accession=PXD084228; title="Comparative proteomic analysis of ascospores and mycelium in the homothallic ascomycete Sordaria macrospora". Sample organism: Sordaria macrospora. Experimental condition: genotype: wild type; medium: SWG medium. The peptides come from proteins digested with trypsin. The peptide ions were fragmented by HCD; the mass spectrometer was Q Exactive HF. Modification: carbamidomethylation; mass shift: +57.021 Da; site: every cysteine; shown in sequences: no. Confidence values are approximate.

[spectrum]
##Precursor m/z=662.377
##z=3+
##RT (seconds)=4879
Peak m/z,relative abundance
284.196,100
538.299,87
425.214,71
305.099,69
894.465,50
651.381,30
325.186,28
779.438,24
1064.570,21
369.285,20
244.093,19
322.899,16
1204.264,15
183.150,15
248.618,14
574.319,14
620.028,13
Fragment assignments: 425.214 = y3 +YSR, 538.299 = y4 +L, 651.381 = y5 +L, 779.438 = y6 +Q, 894.465 = y7 +D, 1064.570 = y9 +GI, 284.196 = b3 +LGL, 244.093 = int(DQ), 325.186 = int(PLN)
Best hit: LGLIPLNAEGIDQLLYSR
Posterior probability: 0.90
Not ruled out: nothing close
Modifications: none
Formula: C90H149N23O27
Share of listed intensity explained: 71%
Protein: DNA-directed RNA polymerase II subunit RPB3 (SMACR_06213, A0A8S8ZRG0)
Residues: 77-94
Stretches of unproven order: L1-L3, I4-E9, G10-I11, Y16-R18